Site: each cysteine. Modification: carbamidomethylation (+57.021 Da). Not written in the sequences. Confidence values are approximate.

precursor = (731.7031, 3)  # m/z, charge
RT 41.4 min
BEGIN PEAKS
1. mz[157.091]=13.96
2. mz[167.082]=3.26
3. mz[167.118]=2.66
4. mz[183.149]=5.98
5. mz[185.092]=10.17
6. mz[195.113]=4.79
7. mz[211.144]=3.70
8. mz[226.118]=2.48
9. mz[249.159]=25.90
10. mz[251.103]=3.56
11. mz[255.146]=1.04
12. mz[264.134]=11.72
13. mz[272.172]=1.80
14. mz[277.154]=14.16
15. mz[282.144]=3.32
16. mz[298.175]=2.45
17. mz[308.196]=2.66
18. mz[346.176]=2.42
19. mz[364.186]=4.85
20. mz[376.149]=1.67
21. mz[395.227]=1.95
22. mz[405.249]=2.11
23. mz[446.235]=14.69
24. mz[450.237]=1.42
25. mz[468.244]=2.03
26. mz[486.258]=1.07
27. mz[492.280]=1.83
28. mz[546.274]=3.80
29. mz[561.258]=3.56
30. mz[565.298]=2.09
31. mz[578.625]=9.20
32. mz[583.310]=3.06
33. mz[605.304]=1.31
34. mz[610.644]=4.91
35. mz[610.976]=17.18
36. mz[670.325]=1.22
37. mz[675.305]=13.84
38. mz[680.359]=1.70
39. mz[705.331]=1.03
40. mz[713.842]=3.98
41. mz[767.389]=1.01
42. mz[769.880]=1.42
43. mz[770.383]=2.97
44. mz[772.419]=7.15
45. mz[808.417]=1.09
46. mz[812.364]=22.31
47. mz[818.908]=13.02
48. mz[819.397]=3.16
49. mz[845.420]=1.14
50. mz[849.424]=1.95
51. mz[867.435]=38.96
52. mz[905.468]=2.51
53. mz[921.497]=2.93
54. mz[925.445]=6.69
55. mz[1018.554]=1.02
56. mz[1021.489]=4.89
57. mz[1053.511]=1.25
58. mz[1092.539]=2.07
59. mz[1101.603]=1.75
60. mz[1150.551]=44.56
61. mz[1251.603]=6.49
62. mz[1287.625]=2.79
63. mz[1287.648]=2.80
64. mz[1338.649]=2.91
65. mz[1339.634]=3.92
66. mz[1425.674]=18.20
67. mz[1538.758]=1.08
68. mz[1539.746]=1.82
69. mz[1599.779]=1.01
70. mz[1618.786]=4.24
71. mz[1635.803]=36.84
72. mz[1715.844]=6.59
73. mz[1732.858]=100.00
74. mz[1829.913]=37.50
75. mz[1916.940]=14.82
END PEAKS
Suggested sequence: IYSPPPISSTPQLHNDSSPR, probability 99%
Modifications: none
Molecular formula: C96H149N27O32
Explained intensity: 75%
Bonds covered: 16 of 19
Protein: Putative signalling cascade component (pro40, Q6KCN9)
Location: 138-157
Neutral mass: 2192.087 Da
Residues whose order the peaks leave open: I1-Y2, P19-R20
Peak labels:
ion	m/z
y16	1732.858
y10	1150.551
y17	1829.913
y15	1635.803
a2	249.159
y7	812.364
y13	1425.674
y18	1916.940
y4	446.235
b2	277.154
y6	675.305
int. SPP-H2O	264.134
int. SP	185.092
y8	925.445
y16-NH3	1715.844
y11	1251.603
int. PI-CO	183.149
y17³⁺	610.644
b3	364.186
int. PP	195.113
y15-NH3	1618.786
int. PI	211.144
y5	561.258
int. YS	251.103
int. SPP	282.144
int. SP-H2O	167.082
int. PPISST	583.310
y12	1338.649
int. PP-CO	167.118
int. PPI	308.196
int. PQ	226.118
int. PIS	298.175
b3-H2O	346.176
int. PPPI	405.249
int. PPIS	395.227
int. PPPIS	492.280
y2	272.172
y14²⁺	769.880
y9	1053.511
b15-NH3²⁺	808.417
y14	1538.758
int. PISST	486.258
y2-NH3	255.146
int. PQLHND	705.331

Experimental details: Derived from Sordaria macrospora. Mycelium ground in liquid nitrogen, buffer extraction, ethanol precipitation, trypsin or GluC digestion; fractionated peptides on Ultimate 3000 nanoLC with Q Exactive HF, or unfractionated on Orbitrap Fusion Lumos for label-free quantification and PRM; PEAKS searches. Conditions of this sample: strain: R19027 (wild type); genotype: wild type; genome: PRJNA391581; material: mycelium; time: 7 days; medium: BMM liquid medium; method: trypsin digestion, pH 8. Cleaved with trypsin.